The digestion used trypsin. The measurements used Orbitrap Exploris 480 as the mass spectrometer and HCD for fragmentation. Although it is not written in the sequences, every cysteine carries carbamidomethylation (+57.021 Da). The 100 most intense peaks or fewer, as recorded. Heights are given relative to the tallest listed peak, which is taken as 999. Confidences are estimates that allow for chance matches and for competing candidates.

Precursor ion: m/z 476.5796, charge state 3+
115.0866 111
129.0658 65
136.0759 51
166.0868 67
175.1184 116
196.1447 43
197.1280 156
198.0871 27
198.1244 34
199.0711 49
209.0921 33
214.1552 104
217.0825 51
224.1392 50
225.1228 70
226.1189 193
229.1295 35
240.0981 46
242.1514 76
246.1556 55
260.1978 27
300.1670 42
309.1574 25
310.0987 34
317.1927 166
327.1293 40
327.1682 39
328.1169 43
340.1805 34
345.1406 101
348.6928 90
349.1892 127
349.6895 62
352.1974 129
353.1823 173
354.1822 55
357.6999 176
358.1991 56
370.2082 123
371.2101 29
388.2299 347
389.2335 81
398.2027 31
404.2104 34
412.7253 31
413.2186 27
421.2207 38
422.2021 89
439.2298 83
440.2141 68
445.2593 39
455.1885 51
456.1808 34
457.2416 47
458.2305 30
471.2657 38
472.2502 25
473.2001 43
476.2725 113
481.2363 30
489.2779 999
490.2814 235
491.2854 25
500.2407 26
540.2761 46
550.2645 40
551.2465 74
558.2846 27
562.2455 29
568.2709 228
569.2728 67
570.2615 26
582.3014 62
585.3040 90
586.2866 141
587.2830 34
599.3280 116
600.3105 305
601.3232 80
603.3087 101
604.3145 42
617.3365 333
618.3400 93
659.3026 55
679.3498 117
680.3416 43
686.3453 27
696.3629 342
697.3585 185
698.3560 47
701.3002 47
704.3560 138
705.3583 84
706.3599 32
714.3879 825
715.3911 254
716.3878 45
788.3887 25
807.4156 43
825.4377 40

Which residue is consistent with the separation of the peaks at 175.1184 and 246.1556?
The spacing of 71.0372 matches alanine (A), whose residue mass is 71.0371.

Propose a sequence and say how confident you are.
QLQSEQPQTAAAR [99%]

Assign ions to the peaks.
175.12 = y1; 198.12 = QP-CO internal; 199.07 = SE-H2O internal; 214.16 = a2; 217.08 = SE internal; 224.14 = b2-H2O; 225.12 = b2-NH3; 226.12 = QP internal; 229.13 = y2-NH3; 242.15 = b2; 246.16 = y2; 300.17 = y3-NH3; 309.16 = PQT-H2O internal; 317.19 = y3; 327.13 = QSE-H2O internal; 327.17 = PQT internal; 345.14 = QSE internal; 348.69 = y7-H2O++; 349.19 = y7-NH3++; 349.69 = y7-NH3++ isotope; 352.20 = b3-H2O; 353.18 = b3-NH3; 354.18 = b3-NH3 isotope; 357.70 = y7++; 358.20 = y7++ isotope; 370.21 = b3; 371.21 = b3 isotope; 388.23 = y4; 389.23 = y4 isotope; 398.20 = PQTA internal; 412.73 = y8-H2O++; 413.22 = y8-NH3++; 439.23 = b4-H2O; 440.21 = b4-NH3; 457.24 = b4; 471.27 = y5-H2O; 472.25 = y5-NH3; 473.20 = QSEQ internal; 489.28 = y5; 490.28 = y5 isotope; 491.29 = y5 2nd isotope; 540.28 = PQTAAA internal; 558.28 = a5; 568.27 = b5-H2O; 569.27 = b5-H2O isotope; 586.29 = b5; 599.33 = y6-H2O; 600.31 = y6-NH3; 617.34 = y6; 618.34 = y6 isotope; 714.39 = y7; 715.39 = y7 isotope; 716.39 = y7 2nd isotope

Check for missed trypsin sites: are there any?
None.

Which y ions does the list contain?
y1, y2, y3, y4, y5, y6 and y7.

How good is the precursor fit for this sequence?
Computed m/z 476.5794, giving +0.4 ppm error.